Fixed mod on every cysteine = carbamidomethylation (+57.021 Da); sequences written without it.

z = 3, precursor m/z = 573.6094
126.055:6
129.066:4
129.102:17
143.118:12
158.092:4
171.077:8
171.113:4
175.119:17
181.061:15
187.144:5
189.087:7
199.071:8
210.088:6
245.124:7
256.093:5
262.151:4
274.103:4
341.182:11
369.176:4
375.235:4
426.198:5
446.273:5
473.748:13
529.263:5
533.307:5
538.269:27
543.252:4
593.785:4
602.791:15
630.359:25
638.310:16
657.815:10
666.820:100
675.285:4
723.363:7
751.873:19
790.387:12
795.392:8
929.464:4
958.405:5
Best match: ESGLGAEERCPSALSR
Chance of being right: 0.99
Molecular formula: C68H115N23O27S
Calculated mass: 1717.8053 Da
Observed mass: 1717.806 Da
Stretches of unproven order: none
What each peak is:
  129.066 int. GA
  143.118 int. GL-CO
  158.092 y1-NH3
  171.113 int. GL
  175.119 y1
  189.087 a2
  199.071 b2-H2O
  245.124 y2-NH3
  256.093 b3-H2O
  262.151 y2
  274.103 b3
  369.176 b4-H2O
  375.235 y3
  426.198 b5-H2O
  446.273 y4
  473.748 y8++
  529.263 y9-H2O++
  533.307 y5
  538.269 y9++
  593.785 y10-H2O++
  602.791 y10++
  630.359 y6
  638.310 y11++
  657.815 y12-H2O++
  666.820 y12++
  723.363 y13++
  751.873 y14++
  790.387 y7
  795.392 y15++
  929.464 y8-NH3

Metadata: Sample details: run type: standard. Peptide fragmentation: HCD. Source: synthetic peptides.